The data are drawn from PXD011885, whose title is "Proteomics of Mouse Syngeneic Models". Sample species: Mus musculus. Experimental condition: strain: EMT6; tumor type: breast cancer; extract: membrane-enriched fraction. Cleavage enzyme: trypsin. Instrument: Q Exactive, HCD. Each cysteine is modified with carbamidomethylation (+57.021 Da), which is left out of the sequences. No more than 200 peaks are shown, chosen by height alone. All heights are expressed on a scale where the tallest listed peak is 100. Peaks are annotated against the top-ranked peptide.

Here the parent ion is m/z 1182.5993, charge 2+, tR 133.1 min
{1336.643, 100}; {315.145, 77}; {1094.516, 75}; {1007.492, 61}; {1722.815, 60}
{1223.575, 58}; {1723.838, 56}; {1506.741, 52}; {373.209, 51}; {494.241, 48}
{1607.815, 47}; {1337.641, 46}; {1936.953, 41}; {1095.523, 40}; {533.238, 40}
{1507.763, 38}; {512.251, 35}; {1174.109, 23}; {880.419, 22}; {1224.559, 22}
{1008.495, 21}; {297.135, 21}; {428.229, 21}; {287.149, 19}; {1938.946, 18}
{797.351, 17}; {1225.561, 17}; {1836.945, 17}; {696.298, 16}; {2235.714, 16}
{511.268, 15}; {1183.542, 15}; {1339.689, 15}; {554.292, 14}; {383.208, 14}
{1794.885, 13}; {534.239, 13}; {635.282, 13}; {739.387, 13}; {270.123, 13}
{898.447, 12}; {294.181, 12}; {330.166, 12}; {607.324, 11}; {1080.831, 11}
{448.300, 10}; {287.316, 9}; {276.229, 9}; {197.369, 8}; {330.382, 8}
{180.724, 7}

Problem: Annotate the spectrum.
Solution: y3 +PEK = 373.21, y4 +C = 533.24, y5 +Y = 696.30, y6 +T = 797.35, y8 +PL = 1007.49, y9 +S = 1094.52, y10 +E = 1223.58, y11 +L = 1336.64, y13 +GI = 1506.74, y14 +T = 1607.82, y15 +D = 1722.82, y17 +TL = 1936.95, b2 +QW = 315.15, b3 +I = 428.23, b2-H2O = 297.14, b4-H2O = 511.27, b4-NH3 = 512.25, b6-H2O = 739.39, b8-NH3 = 898.45, b12-H2O = 1339.69, a2 = 287.15, internal-TLD = 330.17, internal-PLTYC = 635.28, y4 iso1 = 534.24, y8 iso1 = 1008.50, y9 iso1 = 1095.52, y11 iso1 = 1337.64

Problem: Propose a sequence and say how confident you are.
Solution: QWITLDTGILESPLTYCPEK (0.99)

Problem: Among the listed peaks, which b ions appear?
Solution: b2 and b3.

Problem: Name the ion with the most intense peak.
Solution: It is y11 at m/z 1336.643: the last 11 residues (LESPLTYCPEK), charge 1+.